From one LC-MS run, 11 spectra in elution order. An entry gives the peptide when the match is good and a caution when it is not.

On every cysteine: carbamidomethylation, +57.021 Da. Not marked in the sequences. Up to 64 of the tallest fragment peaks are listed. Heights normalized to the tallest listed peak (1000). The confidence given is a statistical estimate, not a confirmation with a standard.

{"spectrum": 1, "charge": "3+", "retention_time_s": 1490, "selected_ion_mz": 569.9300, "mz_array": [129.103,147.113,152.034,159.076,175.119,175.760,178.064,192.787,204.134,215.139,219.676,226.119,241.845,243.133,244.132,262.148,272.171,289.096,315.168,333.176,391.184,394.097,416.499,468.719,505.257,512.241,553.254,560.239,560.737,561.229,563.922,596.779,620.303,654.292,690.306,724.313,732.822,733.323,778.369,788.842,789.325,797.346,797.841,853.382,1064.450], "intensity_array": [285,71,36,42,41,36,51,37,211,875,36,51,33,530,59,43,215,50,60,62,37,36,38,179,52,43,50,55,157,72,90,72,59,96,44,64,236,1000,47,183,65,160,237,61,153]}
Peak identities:
ion	m/z
y1	147.113
y2	204.134
y3	333.176
y5	505.257
y10	1064.450
y11²⁺	596.779
y12²⁺	654.292
y14²⁺	733.323
y15²⁺	797.841
b2	243.133
y1-H2O	129.103
y3-H2O	315.168
y5-H2O²⁺	244.132
y14-H2O²⁺	724.313
y15-H2O²⁺	788.842
y15-NH3²⁺	789.325
a2	215.139
precursor-H2O³⁺	563.922
SA internal	159.076
Candidate: LESADKSDQNN[Deamidated]TAEGK (low, 50%); LESADKSDQN[Deamidated]NTAEGK (very low, 25%); LESADKSDQ[Deamidated]NNTAEGK (very low, 25%)
From protein: THUMP domain-containing protein 1 (THUMPD1, Q9NXG2) | Residues: 289-304 | Neutral mass: 1706.768 Da

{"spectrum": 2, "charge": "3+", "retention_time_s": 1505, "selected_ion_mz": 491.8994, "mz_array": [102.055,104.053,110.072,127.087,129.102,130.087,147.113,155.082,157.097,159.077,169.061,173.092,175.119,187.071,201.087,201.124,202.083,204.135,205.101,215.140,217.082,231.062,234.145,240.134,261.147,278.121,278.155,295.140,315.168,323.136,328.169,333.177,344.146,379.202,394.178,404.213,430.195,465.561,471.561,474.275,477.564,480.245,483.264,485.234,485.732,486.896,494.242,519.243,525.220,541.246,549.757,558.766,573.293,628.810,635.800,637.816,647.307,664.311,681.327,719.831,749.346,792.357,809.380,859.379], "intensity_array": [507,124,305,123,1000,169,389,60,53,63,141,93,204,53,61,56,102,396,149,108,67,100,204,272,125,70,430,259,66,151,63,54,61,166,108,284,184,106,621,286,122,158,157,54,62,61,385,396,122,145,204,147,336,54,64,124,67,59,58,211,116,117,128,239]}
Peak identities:
ion	m/z
y1	147.113
y2	204.135
y3	333.177
y4	404.213
y5	519.243
y6	647.307
y8	859.379
y8²⁺	430.195
y9²⁺	494.242
y10²⁺	558.766
y1-H2O	129.102
y1-NH3	130.087
y3-H2O	315.168
y9-H2O²⁺	485.234
y9-NH3²⁺	485.732
y10-H2O²⁺	549.757
b7-H2O	809.380
a2	202.083
imm(E)	102.055
Candidate: [Carbamyl]-EGKEKPDQDAEGK (fairly high, 95%)
Error: +1.4 ppm | From protein: Brain acid soluble protein 1 (BASP1, P80723) | Residues: 53-65 | Neutral mass: 1472.676 Da | Order not shown by the fragments: E1-K3, P6-D7

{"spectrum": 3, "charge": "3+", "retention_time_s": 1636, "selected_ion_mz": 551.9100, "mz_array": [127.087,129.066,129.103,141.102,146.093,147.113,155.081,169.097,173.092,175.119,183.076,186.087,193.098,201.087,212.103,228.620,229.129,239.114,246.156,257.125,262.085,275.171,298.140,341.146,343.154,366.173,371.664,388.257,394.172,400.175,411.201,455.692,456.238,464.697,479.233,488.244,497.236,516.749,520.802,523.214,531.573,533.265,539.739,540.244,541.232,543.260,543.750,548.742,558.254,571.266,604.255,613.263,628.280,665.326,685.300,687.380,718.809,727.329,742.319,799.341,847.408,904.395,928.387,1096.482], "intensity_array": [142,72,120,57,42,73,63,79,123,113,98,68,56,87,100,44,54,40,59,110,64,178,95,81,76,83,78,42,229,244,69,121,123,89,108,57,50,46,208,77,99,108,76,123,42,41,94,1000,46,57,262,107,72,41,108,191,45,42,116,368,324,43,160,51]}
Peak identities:
ion	m/z
y1	175.119
y4²⁺	228.620
y6	628.280
y7	685.300
y7²⁺	343.154
y8	742.319
y8²⁺	371.664
y9	799.341
y9²⁺	400.175
y10	928.387
y10²⁺	464.697
y12	1096.482
y12²⁺	548.742
y13²⁺	613.263
b5	558.254
y10-H2O²⁺	455.692
y12-H2O²⁺	539.739
y13-H2O²⁺	604.255
b4-H2O	411.201
b5-H2O	540.244
b5-NH3	541.232
AG internal	129.066
PA-CO internal	141.102
PA internal	169.097
AE-CO internal	173.092
AE-H2O internal	183.076
AE internal	201.087
EPA internal	298.140
Candidate: [Carbamyl]-EAGKEPAEGGGGDGSHR (fairly high, 95%)
Error: -3.5 ppm | From protein: Synaptic vesicle membrane protein VAT-1 homolog-like (VAT1L, Q9HCJ6) | Residues: 19-35 | Neutral mass: 1652.708 Da | Order not shown by the fragments: E1-K4, P6-A7, G12-D13, G14-H16

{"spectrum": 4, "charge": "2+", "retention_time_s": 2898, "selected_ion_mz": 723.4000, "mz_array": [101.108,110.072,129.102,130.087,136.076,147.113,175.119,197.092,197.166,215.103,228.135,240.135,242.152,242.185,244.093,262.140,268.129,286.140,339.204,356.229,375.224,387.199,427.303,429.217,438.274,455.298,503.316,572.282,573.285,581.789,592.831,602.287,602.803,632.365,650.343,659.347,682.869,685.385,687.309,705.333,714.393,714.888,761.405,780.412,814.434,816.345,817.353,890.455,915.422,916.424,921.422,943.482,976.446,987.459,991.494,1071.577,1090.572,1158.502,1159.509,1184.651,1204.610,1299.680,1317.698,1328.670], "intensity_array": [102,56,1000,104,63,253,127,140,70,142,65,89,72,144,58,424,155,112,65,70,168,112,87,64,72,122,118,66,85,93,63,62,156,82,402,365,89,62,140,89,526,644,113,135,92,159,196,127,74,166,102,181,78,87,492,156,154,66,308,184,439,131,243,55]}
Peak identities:
ion	m/z
y1	147.113
y2	262.140
y3	375.224
y4	503.316
y5	632.365
y6	761.405
y7	890.455
y8	991.494
y9	1090.572
y10	1204.610
y10²⁺	602.803
y11	1317.698
y11²⁺	659.347
b2	242.185
b3	356.229
b4	455.298
b6	685.385
b7	814.434
b8	943.482
b9	1071.577
b10	1184.651
b10²⁺	592.831
b11	1299.680
b11²⁺	650.343
y1-H2O	129.102
y1-NH3	130.087
b3-NH3	339.204
b4-NH3	438.274
a1	101.108
a4	427.303
precursor-H2O²⁺	714.393
precursor-NH3²⁺	714.888
LN internal	228.135
Candidate: KLNVTEQ[Deamidated]EKIDK (high, 99%)
Error: +5.6 ppm | From protein: Alpha-enolase (ENO1, P06733) | Residues: 81-92 | Neutral mass: 1444.785 Da | Order not shown by the fragments: none

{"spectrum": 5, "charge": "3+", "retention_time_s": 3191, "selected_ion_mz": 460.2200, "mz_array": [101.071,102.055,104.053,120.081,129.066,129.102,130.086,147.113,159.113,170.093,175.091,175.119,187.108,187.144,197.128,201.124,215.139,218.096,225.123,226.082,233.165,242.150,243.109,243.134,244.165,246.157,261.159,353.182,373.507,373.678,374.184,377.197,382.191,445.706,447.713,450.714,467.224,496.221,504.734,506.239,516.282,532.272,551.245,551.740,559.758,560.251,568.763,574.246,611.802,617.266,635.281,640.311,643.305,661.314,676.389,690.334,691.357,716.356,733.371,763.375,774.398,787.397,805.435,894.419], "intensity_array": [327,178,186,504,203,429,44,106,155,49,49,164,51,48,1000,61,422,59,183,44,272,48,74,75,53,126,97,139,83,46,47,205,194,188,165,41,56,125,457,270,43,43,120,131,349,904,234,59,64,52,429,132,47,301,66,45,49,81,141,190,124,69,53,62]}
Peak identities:
ion	m/z
y1	175.119
y2	246.157
y3	377.197
y4	506.239
y5	635.281
y6	763.375
y6²⁺	382.191
y7	894.419
y7²⁺	447.713
y8²⁺	504.734
y9²⁺	568.763
b2	243.134
y5-H2O	617.266
y6-NH3²⁺	373.678
y8-NH3²⁺	496.221
y9-H2O²⁺	559.758
y9-NH3²⁺	560.251
b2-H2O	225.123
b3-H2O	353.182
b4-H2O	467.224
a1	102.055
a2	215.139
IQ internal	242.150
QN internal	243.109
NMK internal	374.184
imm(Q)	101.071
imm(M)	104.053
Candidate: EIQNMKEEMAR (high, 99%)
Error: +0.1 ppm | From protein: Vimentin (VIM, P08670) | Residues: 368-378 | Neutral mass: 1377.638 Da | Order not shown by the fragments: E1-I2

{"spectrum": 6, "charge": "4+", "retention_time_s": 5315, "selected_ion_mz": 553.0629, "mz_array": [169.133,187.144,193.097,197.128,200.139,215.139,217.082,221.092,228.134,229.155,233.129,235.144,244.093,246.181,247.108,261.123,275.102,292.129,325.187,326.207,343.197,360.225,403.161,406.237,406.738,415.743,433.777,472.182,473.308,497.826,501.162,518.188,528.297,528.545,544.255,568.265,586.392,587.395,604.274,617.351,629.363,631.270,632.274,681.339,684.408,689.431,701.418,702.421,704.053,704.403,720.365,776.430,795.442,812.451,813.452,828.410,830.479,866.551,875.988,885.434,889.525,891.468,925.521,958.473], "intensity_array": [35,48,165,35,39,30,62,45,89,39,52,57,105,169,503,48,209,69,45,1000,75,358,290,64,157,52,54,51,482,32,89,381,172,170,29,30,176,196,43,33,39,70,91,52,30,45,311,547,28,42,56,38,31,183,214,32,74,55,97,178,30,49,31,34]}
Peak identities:
ion	m/z
y8	866.551
y8²⁺	433.777
y9²⁺	497.826
y13²⁺	689.431
y16²⁺	875.988
y17²⁺	925.521
y17³⁺	617.351
y19³⁺	704.053
y19⁴⁺	528.297
b2	197.128
a2	169.133
y19⁴⁺ 13C	528.545
Candidate: VPYVDEEGNLVKPLKPNGIK (fairly high, 90%)
Error: +3.2 ppm | From protein: UDP-N-acetylhexosamine pyrophosphorylase-like protein 1 (UAP1L1, Q3KQV9) | Residues: 361-380 | Neutral mass: 2208.222 Da | Order not shown by the fragments: D5-E7, G8-V11, P13-K20

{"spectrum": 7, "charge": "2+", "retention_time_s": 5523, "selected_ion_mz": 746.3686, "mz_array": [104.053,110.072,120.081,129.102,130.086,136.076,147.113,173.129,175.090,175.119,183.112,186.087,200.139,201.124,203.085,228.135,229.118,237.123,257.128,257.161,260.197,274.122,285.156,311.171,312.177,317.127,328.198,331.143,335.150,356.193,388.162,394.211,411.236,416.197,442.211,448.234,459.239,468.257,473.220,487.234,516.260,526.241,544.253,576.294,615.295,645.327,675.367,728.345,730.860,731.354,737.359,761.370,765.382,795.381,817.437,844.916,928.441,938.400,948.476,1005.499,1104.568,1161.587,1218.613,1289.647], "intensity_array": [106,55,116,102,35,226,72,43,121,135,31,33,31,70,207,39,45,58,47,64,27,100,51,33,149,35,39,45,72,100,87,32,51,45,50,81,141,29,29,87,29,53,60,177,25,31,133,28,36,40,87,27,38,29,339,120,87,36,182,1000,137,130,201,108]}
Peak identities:
ion	m/z
y1	175.119
y2	335.150
y3	448.234
y4	576.294
y5	675.367
y7	817.437
y8	948.476
y9	1005.499
y10	1104.568
y11	1161.587
y12	1218.613
y13	1289.647
y13²⁺	645.327
b2	203.085
b3	274.122
b4	331.143
b5	388.162
b6	487.234
b7	544.253
b7-H2O	526.241
a2	175.090
a6	459.239
a7	516.260
precursor-H2O²⁺	737.359
AGG internal	186.087
VQ-CO internal	200.139
VQ internal	228.135
AGGV internal	285.156
imm(M)	104.053
Candidate: MAAGGVGMAAVQLCR (high, 99%)
Error: +4.7 ppm | From protein: Synaptic vesicle membrane protein VAT-1 homolog (VAT1, Q99536) | Residues: 196-210 | Neutral mass: 1490.723 Da | Order not shown by the fragments: M1-A2

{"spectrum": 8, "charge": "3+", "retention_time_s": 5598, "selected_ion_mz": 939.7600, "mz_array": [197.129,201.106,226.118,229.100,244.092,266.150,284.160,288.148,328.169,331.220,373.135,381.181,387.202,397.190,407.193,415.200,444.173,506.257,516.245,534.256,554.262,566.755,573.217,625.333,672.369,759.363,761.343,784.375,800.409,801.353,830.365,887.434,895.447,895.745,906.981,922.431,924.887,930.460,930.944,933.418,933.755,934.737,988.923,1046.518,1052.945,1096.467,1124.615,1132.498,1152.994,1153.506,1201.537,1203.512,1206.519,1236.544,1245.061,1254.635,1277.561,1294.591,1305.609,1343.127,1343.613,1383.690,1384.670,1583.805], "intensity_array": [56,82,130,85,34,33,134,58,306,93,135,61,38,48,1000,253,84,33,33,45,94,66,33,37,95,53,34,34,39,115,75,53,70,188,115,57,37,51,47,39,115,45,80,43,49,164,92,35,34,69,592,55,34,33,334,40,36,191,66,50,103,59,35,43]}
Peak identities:
ion	m/z
y2	331.220
y4²⁺	288.148
y6	761.343
y6²⁺	381.181
y9	1132.498
y9²⁺	566.755
y15²⁺	924.887
y17²⁺	988.923
y18²⁺	1052.945
y19²⁺	1096.467
y20²⁺	1152.994
y21²⁺	1201.537
y22²⁺	1245.061
y22³⁺	830.365
y23²⁺	1294.591
y24²⁺	1343.127
y24³⁺	895.745
b2	229.100
b3	328.169
b4	415.200
b6	625.333
y22-NH3²⁺	1236.544
b4-H2O	397.190
a2	201.106
precursor-H2O³⁺	933.418
precursor-NH3³⁺	933.755
PV internal	197.129
DQ internal	244.092
PVS-H2O internal	266.150
PVS internal	284.160
QED internal	373.135
AQED internal	444.173
Candidate: MPVSPISQGASWAQEDQQDADEDRR with an M+1 precursor (fairly high, 90%)
From protein: Mixed lineage kinase domain-like protein (MLKL, Q8NB16) | Residues: 122-146 | Neutral mass: 2816.258 Da (M+1 peak) | Order not shown by the fragments: G9-A10, S11-D16, Q17-D19, A20-D21, E22-D23

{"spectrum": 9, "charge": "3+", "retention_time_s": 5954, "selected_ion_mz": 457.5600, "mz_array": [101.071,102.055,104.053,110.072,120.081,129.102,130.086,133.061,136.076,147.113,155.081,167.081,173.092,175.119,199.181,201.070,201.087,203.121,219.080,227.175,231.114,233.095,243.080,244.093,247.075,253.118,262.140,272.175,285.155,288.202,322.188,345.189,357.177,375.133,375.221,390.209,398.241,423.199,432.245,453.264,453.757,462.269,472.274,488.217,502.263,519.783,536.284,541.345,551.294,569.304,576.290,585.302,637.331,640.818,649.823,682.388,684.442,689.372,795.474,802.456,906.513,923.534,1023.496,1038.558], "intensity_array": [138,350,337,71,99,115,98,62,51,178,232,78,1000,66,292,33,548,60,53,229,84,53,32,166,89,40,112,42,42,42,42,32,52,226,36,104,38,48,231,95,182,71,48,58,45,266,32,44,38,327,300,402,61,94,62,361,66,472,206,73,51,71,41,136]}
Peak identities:
ion	m/z
y1	147.113
y2	262.140
y3	375.221
y4	432.245
y5	569.304
y5²⁺	285.155
y6	682.388
y7	795.474
y7²⁺	398.241
y8	923.534
y8²⁺	462.269
y9	1038.558
y9²⁺	519.783
y10²⁺	585.302
y11²⁺	649.823
b2	201.087
y1-H2O	129.102
y1-NH3	130.086
y5-H2O	551.294
y8-H2O²⁺	453.264
y8-NH3²⁺	453.757
y11-H2O²⁺	640.818
a2	173.092
IL-CO internal	199.181
MD-CO internal	219.080
IL internal	227.175
DQ internal	244.093
MD internal	247.075
DQI internal	357.177
MDQ internal	375.133
HGLD internal	423.199
MDQI internal	488.217
imm(Q)	101.071
imm(E)	102.055
imm(M)	104.053
imm(H)	110.072
Candidate: AEMDQILHGLDK with an M+1 precursor (fairly high, 90%)
From protein: Argininosuccinate lyase (ASL, P04424) | Residues: 58-69 | Neutral mass: 1369.658 Da (M+1 peak) | Order not shown by the fragments: none

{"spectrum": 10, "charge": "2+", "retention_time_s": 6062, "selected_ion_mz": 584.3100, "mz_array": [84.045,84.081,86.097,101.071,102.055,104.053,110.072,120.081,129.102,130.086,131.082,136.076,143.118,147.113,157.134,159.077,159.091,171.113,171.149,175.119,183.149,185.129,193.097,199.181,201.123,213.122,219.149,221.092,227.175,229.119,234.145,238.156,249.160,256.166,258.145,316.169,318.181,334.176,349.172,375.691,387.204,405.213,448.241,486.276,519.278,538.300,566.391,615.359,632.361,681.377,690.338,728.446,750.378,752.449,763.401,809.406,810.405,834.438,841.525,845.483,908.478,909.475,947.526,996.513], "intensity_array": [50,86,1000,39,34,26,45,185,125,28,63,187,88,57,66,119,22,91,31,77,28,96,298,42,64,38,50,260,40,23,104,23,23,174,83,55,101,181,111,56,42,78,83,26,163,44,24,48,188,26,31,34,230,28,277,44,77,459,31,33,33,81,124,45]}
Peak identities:
ion	m/z
y1	147.113
y2	234.145
y3	349.172
y4	448.241
y5	519.278
y6	632.361
y7	763.401
y8	834.438
y9	947.526
b2	221.092
b3	334.176
b4	405.213
y1-H2O	129.102
y1-NH3	130.086
b3-H2O	316.169
b4-H2O	387.204
a2	193.097
AV-CO internal	143.118
IA-CO internal	157.134
AV internal	171.113
IA internal	185.129
imm(K-NH3)	84.081
imm(L/I)	86.097
imm(M)	104.053
imm(Y)	136.076
Candidate: GYIAMLAVDSK (high, 99%)
Error: +4.2 ppm | From protein: N-alpha-acetyltransferase 30 (NAA30, Q147X3) | Residues: 282-292 | Neutral mass: 1166.605 Da | Order not shown by the fragments: G1-Y2

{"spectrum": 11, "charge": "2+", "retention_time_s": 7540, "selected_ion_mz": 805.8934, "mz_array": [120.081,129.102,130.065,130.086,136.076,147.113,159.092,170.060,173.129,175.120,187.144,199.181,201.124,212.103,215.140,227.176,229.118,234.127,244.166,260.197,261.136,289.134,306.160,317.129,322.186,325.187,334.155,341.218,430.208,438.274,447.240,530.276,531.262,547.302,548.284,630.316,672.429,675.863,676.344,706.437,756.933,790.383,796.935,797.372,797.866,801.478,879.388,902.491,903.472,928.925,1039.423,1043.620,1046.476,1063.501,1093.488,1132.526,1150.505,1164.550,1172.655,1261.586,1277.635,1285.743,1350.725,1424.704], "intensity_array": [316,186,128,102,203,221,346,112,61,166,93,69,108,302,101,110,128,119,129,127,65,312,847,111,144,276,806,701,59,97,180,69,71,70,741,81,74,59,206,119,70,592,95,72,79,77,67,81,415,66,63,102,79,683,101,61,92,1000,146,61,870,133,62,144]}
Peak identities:
ion	m/z
y1	175.120
y2	322.186
y5	676.344
y6	790.383
y7	903.472
y9	1164.550
y10	1277.635
y11	1424.704
b2	334.155
b3	447.240
b4	548.284
b8	1063.501
y4-NH3	531.262
y10-H2O²⁺	630.316
b4-H2O	530.276
b8-NH3	1046.476
a2	306.160
LT-CO internal	187.144
LT internal	215.140
imm(F)	120.081
imm(W)	159.092
Candidate: WFLTCINQPQ[Deamidated]FR (fairly high, 90%); WFLTCINQ[Deamidated]PQFR (very low, 10%)
Error: +0.7 ppm | From protein: Elongation factor 1-gamma (EEF1G, P26641) | Residues: 190-201 | Neutral mass: 1609.772 Da | Order not shown by the fragments: P9-Q10

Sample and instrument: Origin (species): Homo sapiens. The sample: material: glioblastoma cell line cells. Ions fragmented via HCD.